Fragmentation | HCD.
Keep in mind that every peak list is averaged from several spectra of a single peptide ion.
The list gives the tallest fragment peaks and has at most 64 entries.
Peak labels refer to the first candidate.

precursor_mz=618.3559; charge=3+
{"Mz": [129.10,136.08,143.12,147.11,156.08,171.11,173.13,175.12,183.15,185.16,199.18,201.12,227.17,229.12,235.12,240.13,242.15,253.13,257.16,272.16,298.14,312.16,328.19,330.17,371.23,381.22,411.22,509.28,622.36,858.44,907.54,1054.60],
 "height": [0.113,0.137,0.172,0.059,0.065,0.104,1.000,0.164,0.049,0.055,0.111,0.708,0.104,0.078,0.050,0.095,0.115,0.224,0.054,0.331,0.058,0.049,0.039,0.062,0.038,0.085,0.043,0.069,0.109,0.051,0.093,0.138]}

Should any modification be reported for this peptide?
No, there is none to report.

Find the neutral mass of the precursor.
From (m/z − 1.00728) × 3 we get 1852.046 Da.

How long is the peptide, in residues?
17 residues long.

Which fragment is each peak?
156.08 (y1 +H); 253.13 (y2 +P); 381.22 (y3 +K); 509.28 (y4 +Q); 622.36 (y5 +L); 907.54 (y8 +TAL); 1054.60 (y9 +F); 201.12 (b2 +SL); 272.16 (b3 +A); 371.23 (b4 +V); 235.12 (y2-18); 173.13 (a2); 143.12 (internal AV-28); 171.11 (internal AV); 199.18 (internal LL-28); 227.17 (internal LL); 229.12 (internal LD); 242.15 (internal LQ); 257.16 (internal QK); 312.16 (internal LDT-18); 328.19 (internal VLD); 330.17 (internal LDT)

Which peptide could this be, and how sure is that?
SLAVLDTVFTALLQKPH
Confidence in the match: 99%
Other contenders: n/a

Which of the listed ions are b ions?
b2, b3 and b4.